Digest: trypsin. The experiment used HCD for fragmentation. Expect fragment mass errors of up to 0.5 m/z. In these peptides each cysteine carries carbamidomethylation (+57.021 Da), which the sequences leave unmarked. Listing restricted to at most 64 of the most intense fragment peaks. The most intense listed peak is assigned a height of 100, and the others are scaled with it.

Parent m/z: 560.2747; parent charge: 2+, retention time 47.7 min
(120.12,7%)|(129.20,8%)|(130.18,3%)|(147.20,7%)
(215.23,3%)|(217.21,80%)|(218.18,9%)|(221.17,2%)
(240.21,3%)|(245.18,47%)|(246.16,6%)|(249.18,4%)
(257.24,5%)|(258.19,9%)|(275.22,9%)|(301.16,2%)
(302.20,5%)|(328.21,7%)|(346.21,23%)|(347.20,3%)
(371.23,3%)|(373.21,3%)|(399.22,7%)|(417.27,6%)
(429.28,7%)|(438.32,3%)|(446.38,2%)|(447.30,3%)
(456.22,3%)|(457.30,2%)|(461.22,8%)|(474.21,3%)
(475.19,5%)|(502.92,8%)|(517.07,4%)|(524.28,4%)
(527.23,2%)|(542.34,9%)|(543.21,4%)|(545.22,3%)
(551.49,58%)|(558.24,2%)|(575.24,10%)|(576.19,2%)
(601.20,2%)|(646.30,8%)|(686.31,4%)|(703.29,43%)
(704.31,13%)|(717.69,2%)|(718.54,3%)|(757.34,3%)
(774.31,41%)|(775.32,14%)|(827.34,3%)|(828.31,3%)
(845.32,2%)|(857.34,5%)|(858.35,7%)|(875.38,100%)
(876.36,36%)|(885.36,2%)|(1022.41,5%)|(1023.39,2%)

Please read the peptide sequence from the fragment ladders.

Precursor (2+) at m/z 560.2747: neutral mass 1118.535 Da.

In the y series, reading runs from the C-terminus and begins at water plus a proton (19.018):
y1 147.20: +128.18 = K/Q
y2 275.22: +128.02 = K/Q
y? 461.22: +186.00 = tentatively W, or A + D, or E + G, or S + V, order unknown
y? 575.24: +114.02 = N
y? 646.30: +71.06 = A
y? 703.29: +56.99 = G
y? 774.31: +71.02 = A
y? 875.38: +101.07 = T
y? 1022.41: +147.03 = F
Between the last y ion and the whole peptide (MH+): 97.13 = P

Stepping through the b ions from the N-terminus, beginning from a proton (1.007):
b2 245.18: +244.17 = tentatively D + E, or F + P, or L/I + M, or M(+15.99) + P, order unknown
b3 346.21: +101.03 = T
b4 417.27: +71.06 = A
b5 474.21: +56.94 = G
b6 545.22: +71.01 = A
b? 845.32: +300.10 = tentatively H + Y, or N + W, order unknown
MH+ - H2O - last b ion: 256.21 = possibly K/Q + K/Q

Combined: PFTAGAN<gap 186.00>(K/Q)(K/Q). These steps give only the mass of each gap.

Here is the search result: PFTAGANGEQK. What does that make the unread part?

186.00: GE, 186.064 by calculation
Calculated mass 1118.536 Da; observed 1118.535 Da.

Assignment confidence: 99%
Identified fragments: Imm-F at 120.12 | y1+ at 147.20 | a2+ at 217.21 | b2+ at 245.18 | y2-H2O+ at 257.24 | y2-NH3+ at 258.19 | y2+ at 275.22 | b3-H2O+ at 328.21 | b3+ at 346.21 | b4-H2O+ at 399.22 | b4+ at 417.27 | b5-H2O+ at 456.22 | y4+ at 461.22 | b5+ at 474.21 | y10-H2O++ at 502.92 | b6-H2O+ at 527.23 | b6+ at 545.22 | p-H2O++ at 551.49 | y5-NH3+ at 558.24 | y5+ at 575.24 | y5+ iso1 at 576.19 | y6+ at 646.30 | y7-NH3+ at 686.31 | y7+ at 703.29 | y7+ iso1 at 704.31 | y8-NH3+ at 757.34 | y8+ at 774.31 | y8+ iso1 at 775.32 | b9-H2O+ at 827.34 | b9+ at 845.32 | y9-H2O+ at 857.34 | y9-NH3+ at 858.35 | y9+ at 875.38 | y9+ iso1 at 876.36 | y10+ at 1022.41 | y10+ iso1 at 1023.39